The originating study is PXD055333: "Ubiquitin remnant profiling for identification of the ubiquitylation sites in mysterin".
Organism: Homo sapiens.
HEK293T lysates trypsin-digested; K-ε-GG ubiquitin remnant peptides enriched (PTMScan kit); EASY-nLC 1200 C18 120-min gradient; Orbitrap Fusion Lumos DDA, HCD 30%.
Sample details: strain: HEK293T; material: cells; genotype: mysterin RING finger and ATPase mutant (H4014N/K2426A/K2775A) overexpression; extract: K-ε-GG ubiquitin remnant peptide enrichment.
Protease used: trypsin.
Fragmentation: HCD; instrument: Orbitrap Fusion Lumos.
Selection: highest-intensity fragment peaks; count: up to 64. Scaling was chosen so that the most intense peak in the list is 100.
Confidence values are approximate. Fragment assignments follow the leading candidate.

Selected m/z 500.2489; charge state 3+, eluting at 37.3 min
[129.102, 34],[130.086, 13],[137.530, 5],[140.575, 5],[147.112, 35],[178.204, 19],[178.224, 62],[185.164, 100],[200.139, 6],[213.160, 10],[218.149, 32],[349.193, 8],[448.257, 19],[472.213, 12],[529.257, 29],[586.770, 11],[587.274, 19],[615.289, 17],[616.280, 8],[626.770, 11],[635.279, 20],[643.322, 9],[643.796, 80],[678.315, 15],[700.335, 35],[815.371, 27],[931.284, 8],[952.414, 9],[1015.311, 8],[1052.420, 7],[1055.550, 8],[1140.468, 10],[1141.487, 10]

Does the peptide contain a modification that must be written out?
Yes. The peptide carries the following: a diglycine remnant of ubiquitin on K5.

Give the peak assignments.
147.112 = y1 +K, 218.149 = y2 +A, 349.193 = y3 +M, 448.257 = y4 +V, 678.315 = y6 +DD, 815.371 = y7 +H, 529.257 = y8^2 +K[GG], 586.770 = y9^2 +D, 643.796 = y10^2 +N, 700.335 = y11^2 +I, 213.160 = b2 +VI, 129.102 = y1-H2O, 130.086 = y1-NH3, 200.139 = y2-H2O, 635.279 = y10-NH3^2, 185.164 = a2, 472.213 = internal NDK[GG]

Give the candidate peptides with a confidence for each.
VINDK[GG]HDDVMAK 0.99

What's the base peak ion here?
m/z 185.164 represents a2, namely the first 2 residues (VI), charge 1+, minus CO.